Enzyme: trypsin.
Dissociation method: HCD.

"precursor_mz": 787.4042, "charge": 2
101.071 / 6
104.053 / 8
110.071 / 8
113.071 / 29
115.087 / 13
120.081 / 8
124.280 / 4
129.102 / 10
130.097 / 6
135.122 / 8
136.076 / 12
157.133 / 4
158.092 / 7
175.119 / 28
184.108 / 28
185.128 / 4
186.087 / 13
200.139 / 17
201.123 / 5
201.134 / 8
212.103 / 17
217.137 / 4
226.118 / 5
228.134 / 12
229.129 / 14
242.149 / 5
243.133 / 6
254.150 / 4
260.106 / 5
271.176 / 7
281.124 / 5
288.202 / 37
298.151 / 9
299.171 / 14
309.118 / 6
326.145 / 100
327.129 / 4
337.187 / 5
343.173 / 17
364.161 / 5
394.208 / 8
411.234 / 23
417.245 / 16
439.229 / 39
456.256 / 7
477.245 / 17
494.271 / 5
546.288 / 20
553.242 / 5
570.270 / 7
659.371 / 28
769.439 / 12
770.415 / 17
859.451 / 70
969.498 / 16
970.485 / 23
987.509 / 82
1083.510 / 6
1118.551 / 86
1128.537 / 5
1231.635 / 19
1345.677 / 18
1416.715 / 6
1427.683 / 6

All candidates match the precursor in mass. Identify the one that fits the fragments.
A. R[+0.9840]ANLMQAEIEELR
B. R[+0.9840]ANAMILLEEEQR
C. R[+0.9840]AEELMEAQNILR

Candidate A, R[+0.9840]ANLMQAEIEELR.

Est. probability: 0.90
Explained peaks:
mz,ion
326.15,b3-NH3
1118.55,y9
987.51,y8
859.45,y7
439.23,b4-NH3
288.20,y2
175.12,y1
659.37,y5
970.49,y8-NH3
546.29,y4
1231.64,y10
1345.68,y11
212.10,b2-NH3
200.14,internal NL-CO
343.17,b3
417.25,y3
969.50,y8-H2O
299.17,internal ANL
229.13,b2
186.09,internal AN
228.13,internal NL
104.05,immonium M
201.13,a2
271.18,y2-NH3
456.26,b4
570.27,b5-NH3
158.09,y1-NH3
243.13,internal EI
130.10,a1
101.07,immonium Q
1416.72,y12
260.11,internal MQ